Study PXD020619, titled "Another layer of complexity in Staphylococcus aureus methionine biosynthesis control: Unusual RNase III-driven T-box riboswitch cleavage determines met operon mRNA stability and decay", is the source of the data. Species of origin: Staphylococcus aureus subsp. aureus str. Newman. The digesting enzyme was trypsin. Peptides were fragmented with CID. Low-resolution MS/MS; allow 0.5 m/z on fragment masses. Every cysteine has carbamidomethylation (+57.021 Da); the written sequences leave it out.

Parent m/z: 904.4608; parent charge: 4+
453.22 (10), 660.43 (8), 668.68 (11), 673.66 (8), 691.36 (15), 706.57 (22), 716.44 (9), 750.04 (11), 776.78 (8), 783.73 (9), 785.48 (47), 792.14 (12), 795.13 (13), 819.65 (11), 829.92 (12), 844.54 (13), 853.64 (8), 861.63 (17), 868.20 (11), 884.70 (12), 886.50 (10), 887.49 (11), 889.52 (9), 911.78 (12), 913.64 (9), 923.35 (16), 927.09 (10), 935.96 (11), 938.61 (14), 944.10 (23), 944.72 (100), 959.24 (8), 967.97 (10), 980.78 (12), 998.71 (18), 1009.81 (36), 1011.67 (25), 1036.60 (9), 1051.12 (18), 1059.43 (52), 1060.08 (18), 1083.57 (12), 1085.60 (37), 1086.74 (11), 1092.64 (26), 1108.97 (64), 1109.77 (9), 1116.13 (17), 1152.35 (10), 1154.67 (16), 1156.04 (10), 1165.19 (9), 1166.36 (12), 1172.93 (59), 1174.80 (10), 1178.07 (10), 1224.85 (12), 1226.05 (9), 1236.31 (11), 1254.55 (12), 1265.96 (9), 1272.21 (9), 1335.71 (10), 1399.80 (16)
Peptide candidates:
1. VTNSITHNISQNEDK[Label:13C(6)15N(2)]ISQVVQWSNVAMEIADK[Label:13C(6)15N(2)] | high
Calculated mass: 3613.8017 Da
Intensity explained: 35%
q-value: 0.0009
Protein match: UPF0478 protein SAV1739 (SAV1739, Q99TC5)
Neutral mass: 3613.814 Da
Residues the ladder does not order: V1-Q18, Q21-W22, A26-K32
Peak annotations:
673.66,b18+++
750.04,y13++
785.48,y7+
884.70,y8+
998.71,y9+
1009.81,b18++
1059.43,b19++
1085.60,y10+
1086.74,y10+ 13C
1108.97,b20++
1172.93,b21++ or y31+++
1265.96,b22++ or y22-H2O++
1399.80,y12+